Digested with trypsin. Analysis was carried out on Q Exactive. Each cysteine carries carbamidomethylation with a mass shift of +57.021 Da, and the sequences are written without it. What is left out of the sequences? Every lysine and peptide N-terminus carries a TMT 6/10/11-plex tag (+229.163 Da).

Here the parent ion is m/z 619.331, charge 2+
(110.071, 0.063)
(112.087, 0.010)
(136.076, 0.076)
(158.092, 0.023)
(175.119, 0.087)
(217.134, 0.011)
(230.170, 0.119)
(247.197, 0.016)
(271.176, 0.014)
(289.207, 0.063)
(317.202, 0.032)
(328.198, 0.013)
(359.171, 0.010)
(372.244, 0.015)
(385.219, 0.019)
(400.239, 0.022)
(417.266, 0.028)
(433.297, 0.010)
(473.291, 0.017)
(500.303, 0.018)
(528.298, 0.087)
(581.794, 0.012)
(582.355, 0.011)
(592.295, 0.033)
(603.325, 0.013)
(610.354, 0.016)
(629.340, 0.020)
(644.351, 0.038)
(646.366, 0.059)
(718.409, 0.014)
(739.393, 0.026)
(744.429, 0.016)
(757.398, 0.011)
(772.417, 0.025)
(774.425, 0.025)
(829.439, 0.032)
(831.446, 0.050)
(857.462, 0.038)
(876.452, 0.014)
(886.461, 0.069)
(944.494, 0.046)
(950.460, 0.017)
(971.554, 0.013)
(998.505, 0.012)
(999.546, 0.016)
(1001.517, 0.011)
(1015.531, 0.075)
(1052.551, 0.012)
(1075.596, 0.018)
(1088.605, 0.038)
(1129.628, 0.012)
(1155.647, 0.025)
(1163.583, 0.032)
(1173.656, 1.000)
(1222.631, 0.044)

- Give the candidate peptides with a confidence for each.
  SM[Oxidation]QPFGGIR - near certain, 99%

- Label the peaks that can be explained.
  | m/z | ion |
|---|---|
| 112.087 | imm. R-NH3 |
| 158.092 | y1-NH3 |
| 175.119 | y1 |
| 230.170 | intact tag |
| 271.176 | y2-NH3 |
| 289.207 | a1 |
| 317.202 | b1 |
| 328.198 | y3-NH3 |
| 385.219 | y4-NH3 |
| 400.239 | b2-CH4SO |
| 528.298 | b3-CH4SO |
| 592.295 | b3 |
| 629.340 | y6-NH3 |
| 646.366 | y6 |
| 757.398 | y7-NH3 |
| 772.417 | b5-CH4SO |
| 774.425 | y7 |
| 829.439 | b6-CH4SO |
| 857.462 | y8-CH4SO |
| 886.461 | b7-CH4SO |
| 950.460 | b7 |
| 999.546 | b8-CH4SO |